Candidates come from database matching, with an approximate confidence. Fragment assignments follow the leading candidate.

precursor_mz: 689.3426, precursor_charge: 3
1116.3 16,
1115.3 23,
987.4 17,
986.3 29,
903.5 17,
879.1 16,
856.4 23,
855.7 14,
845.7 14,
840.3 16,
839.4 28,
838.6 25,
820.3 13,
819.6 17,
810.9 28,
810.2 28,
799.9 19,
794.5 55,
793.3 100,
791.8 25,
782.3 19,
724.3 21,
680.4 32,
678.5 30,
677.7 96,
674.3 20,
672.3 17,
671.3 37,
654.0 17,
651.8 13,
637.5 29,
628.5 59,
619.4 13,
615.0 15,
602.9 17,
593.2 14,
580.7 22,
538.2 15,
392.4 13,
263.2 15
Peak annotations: y5 at 593.2 | y7 +VT at 793.3 | y16++ at 819.6 | b7 at 674.3 | b12++ at 580.7 | b13++ +I at 637.5 | b17++ at 838.6 | y18-H2O++ at 903.5 | b9-H2O at 856.4 | b13-H2O++ at 628.5 | b14-H2O++ at 677.7 | y7 isotope at 794.5
Match: EIDAGGMSLANTIVTDSPFK [60%]

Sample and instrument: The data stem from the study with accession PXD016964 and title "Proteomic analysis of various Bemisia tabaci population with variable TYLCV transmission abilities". Sample origin: Bemisia tabaci. Sample details: material: whole adult insects; medium: cotton seedlings. Digestion protease: trypsin. The measurements were made on LTQ Orbitrap Velos. MS2 resolution: low (0.5 m/z tolerance).